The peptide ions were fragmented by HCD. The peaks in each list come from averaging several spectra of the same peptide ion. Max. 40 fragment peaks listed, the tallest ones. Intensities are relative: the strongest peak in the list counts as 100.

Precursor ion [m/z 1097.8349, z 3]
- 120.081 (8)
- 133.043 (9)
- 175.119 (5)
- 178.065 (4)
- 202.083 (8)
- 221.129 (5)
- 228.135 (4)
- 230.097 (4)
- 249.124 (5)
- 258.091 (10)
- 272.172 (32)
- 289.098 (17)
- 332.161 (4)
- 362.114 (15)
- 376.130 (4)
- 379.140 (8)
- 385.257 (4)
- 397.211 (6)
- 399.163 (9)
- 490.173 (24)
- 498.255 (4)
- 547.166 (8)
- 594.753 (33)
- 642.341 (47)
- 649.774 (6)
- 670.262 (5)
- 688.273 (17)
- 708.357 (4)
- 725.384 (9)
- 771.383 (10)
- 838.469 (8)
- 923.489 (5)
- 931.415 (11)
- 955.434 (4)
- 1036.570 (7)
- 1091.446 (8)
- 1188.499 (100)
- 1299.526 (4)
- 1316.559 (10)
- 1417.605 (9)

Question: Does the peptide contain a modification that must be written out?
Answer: Yes. Present: carbamidomethylation on C3, carbamidomethylation on C21, carbamidomethylation on C22 and carbamidomethylation on C25.

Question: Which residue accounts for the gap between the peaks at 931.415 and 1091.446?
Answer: Here the gap is 160.031, a match for cysteine (C) with carbamidomethylation with its residue mass of 160.031.

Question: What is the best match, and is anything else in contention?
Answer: NSC(cam)QPTPGLETLNLTTFTQPC(cam)C(cam)EPC(cam)LPR
Certainty: 0.99

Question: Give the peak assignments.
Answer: 120.081 [imm(F)] | 133.043 [imm(C(cam))] | 175.119 [y1+] | 202.083 [b2+] | 221.129 [internal TF-CO] | 228.135 [internal LN] | 230.097 [internal PC(cam)-CO] | 249.124 [internal TF] | 258.091 [internal PC(cam)] | 272.172 [y2+] | 289.098 [internal C(cam)Q] | 362.114 [b3+] | 376.130 [internal SC(cam)Q] | 385.257 [y3+] | 397.211 [internal PGLE] | 490.173 [b4+] | 498.255 [internal PGLET] | 547.166 [internal PC(cam)C(cam)E] | 594.753 [y9++] | 642.341 [y5+] | 649.774 [y10-H2O++] | 670.262 [b6-H2O+] | 688.273 [b6+] | 771.383 [y6+] | 931.415 [y7+] | 955.434 [b9+] | 1091.446 [y8+] | 1188.499 [y9+] | 1299.526 [y10-NH3+] | 1316.559 [y10+] | 1417.605 [y11+]

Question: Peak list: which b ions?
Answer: b2, b3, b4, b6 and b9.